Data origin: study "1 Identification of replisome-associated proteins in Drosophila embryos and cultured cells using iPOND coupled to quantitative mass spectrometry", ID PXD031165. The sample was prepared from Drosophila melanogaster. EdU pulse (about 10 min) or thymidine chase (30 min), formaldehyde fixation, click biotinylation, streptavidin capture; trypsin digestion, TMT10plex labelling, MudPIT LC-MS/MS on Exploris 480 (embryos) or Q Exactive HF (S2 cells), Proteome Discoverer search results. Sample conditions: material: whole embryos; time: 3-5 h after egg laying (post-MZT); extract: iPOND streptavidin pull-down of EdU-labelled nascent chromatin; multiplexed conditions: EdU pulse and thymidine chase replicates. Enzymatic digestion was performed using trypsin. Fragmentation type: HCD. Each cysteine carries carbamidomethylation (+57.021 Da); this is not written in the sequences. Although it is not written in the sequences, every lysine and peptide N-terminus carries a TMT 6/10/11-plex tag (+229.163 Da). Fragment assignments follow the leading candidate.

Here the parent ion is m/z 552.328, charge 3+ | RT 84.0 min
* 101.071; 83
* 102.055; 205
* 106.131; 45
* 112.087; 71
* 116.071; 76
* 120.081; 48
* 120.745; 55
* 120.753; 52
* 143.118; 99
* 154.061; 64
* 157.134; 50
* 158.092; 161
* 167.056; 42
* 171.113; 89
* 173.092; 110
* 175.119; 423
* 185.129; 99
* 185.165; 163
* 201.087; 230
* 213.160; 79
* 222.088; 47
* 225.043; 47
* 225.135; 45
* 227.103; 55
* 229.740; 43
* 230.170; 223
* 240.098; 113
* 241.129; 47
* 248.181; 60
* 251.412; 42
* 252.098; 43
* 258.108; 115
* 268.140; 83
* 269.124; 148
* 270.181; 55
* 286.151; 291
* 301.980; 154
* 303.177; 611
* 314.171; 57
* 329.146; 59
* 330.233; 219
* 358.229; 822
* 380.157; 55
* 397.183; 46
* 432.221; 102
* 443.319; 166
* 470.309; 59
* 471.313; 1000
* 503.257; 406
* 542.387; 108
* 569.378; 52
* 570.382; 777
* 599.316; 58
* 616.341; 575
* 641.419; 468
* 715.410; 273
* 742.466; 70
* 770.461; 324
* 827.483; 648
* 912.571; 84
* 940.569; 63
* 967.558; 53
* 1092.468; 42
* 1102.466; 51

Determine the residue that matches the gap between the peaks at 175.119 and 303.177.
The gap is 128.058, which matches glutamine (Q), residue mass 128.059.

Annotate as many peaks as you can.
  101.071 Q immonium
  102.055 E immonium
  112.087 R-NH3 immonium
  143.118 int VA-CO
  157.134 int LA-CO
  158.092 y1-NH3
  171.113 int VA
  173.092 int AE-CO
  175.119 y1
  185.129 int LA
  185.165 int LV-CO
  201.087 int AE
  213.160 int LV
  230.170 tag ion
  240.098 int EQ-H2O
  258.108 int EQ
  270.181 int GLV
  286.151 y2-NH3
  303.177 y2
  314.171 int LAE
  329.146 int AEQ
  330.233 a1
  358.229 b1
  432.221 y3
  443.319 a2
  471.313 b2
  503.257 y4
  542.387 a3
  570.382 b3
  599.316 y5-NH3
  616.341 y5
  641.419 b4
  715.410 y6
  742.466 a5
  770.461 b5
  827.483 b6
  912.571 a7
  940.569 b7

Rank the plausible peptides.
QLVAEGLVLAEQR
How sure: 99%

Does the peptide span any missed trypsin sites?
None were missed.